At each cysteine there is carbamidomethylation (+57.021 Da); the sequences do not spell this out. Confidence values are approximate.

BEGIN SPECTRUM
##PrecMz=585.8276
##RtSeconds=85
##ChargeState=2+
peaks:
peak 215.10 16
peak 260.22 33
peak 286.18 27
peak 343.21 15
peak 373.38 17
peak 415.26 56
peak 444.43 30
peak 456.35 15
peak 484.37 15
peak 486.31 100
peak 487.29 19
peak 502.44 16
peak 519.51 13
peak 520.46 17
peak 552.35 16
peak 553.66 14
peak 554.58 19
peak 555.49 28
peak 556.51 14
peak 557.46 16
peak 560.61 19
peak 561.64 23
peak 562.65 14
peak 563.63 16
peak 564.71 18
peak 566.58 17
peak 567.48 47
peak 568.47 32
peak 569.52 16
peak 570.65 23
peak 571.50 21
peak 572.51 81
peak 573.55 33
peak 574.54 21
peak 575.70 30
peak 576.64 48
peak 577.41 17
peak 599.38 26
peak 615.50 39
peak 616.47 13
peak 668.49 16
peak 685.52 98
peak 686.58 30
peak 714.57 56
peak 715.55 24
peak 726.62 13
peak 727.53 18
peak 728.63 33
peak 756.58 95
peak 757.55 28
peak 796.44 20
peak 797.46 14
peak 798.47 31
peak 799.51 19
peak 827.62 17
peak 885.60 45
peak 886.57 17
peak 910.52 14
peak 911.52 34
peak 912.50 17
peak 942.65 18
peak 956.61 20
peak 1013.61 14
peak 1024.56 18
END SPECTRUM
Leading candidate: [+26.0157]-MGAEAIQALLK - high, 90%
Modified residues: an acetaldehyde adduct on the N-terminus; Matched intensity: 56%; Backbone bonds with an ion: 10 of 10; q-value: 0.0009; Order taken from the database: none
Explained peaks: 215.10 is b2; 260.22 is y2; 286.18 is b3; 373.38 is y3; 415.26 is b4; 444.43 is y4; 486.31 is b5; 487.29 is b5+i; 572.51 is y5; 573.55 is y5+i; 576.64 is precursor-H2O²⁺; 599.38 is b6; 668.49 is y6-NH3; 685.52 is y6; 686.58 is y6+i; 727.53 is b7; 756.58 is y7; 757.55 is y7+i; 798.47 is b8; 799.51 is b8+i; 885.60 is y8; 886.57 is y8+i; 911.52 is b9; 912.50 is b9+i; 956.61 is y9; 1013.61 is y10; 1024.56 is b10

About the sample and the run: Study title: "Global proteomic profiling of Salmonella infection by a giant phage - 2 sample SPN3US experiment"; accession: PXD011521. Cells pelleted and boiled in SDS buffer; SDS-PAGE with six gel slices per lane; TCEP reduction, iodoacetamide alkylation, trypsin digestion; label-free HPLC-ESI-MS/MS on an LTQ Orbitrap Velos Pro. The digest was prepared with trypsin. Acquisition was done on LTQ Orbitrap Velos. Fragment tolerance: 0.5 m/z.